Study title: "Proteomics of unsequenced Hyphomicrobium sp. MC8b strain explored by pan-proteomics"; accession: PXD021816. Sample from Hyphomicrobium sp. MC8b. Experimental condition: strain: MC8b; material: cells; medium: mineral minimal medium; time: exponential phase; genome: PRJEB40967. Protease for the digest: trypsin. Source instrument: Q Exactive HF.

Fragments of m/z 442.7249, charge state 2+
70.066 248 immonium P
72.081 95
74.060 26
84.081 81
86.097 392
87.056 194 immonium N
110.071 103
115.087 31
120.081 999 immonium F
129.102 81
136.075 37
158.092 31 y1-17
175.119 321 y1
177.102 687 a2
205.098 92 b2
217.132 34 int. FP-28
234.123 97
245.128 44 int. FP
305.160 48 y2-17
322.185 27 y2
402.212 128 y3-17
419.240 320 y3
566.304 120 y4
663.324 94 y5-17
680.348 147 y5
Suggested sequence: GFNFPFR - 99%
PTMs: none | Elemental formula: C44H57N11O9 | Calculated monoisotopic mass: 883.4341 Da | Error: +1.3 ppm | Intensity explained: 79% | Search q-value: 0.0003 | Measured neutral mass: 883.435 Da | Residues whose order the peaks leave open: G1-F2